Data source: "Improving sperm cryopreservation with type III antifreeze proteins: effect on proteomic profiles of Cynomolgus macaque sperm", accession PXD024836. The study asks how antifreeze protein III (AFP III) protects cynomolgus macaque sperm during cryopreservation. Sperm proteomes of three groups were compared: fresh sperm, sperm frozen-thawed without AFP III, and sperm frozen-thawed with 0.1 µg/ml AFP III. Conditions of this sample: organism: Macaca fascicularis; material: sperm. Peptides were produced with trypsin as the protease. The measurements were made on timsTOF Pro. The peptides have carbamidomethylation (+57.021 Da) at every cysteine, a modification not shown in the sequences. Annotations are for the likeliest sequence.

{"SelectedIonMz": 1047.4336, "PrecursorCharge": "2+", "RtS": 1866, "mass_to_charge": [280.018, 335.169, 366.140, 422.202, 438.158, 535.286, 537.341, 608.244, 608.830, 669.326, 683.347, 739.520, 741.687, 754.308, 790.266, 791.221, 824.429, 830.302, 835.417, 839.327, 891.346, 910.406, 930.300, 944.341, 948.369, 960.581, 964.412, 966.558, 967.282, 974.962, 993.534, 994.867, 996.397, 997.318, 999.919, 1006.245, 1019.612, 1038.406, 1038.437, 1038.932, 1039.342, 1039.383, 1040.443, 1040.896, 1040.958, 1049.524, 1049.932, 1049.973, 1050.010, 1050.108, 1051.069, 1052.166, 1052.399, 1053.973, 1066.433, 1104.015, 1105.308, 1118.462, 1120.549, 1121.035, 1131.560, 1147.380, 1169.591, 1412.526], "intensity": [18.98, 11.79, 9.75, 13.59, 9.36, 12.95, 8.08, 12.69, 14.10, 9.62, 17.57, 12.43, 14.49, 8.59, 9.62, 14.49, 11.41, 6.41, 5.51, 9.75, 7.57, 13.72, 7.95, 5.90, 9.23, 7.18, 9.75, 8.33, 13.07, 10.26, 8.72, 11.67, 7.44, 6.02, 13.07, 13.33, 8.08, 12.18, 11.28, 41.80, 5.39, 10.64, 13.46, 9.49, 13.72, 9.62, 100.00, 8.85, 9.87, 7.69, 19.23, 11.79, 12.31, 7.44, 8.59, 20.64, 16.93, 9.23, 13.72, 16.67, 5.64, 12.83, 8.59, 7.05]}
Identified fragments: 335.169 = y(3) +GMK, 422.202 = y(4) +S, 535.286 = y(5) +I, 790.266 = b(6), 1412.526 = b(11), 1038.437 = prec-H2O 2+, 1038.932 = prec-NH3 2+
Candidate sequences: {"EEQCQDHQELDFISGMK": "leaning"}
Observed mass: 2092.853 Da